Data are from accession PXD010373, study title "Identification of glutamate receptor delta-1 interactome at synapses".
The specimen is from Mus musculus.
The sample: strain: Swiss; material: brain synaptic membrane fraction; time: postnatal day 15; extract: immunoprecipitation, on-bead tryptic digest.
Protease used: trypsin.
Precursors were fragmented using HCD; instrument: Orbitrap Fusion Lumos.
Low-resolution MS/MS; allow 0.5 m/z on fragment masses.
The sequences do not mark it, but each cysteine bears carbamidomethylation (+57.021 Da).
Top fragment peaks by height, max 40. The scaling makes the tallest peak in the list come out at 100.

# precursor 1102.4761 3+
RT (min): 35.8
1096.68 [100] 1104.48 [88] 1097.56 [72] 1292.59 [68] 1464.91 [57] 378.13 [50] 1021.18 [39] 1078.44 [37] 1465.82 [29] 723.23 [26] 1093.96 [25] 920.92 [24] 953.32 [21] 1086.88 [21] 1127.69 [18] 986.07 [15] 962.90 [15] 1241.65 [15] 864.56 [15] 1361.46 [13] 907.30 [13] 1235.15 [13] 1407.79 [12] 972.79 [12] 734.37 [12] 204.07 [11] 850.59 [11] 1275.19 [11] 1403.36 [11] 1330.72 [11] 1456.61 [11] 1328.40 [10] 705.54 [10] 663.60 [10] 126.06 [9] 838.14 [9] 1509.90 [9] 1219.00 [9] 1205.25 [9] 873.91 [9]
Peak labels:
378.13	y4
723.23	y7
838.14	y8
1021.18	y18 2+
1078.44	y19 2+
1403.36	y24 2+
1464.91	b25 2+
907.30	y9-H2O
1096.68	parent-H2O 3+
Match: RSTGVSFWTQDSDENEQERQSDTEDGSSK
How sure: good, 90%
Modifications: none
Chemical formula: C132H201N41O59
Matched intensity: 36%
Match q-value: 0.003
Protein match: Protein phosphatase 1 regulatory subunit 12A (Ppp1r12a, Q9DBR7)
Organism: Mus musculus
Observed mass: 3304.406 Da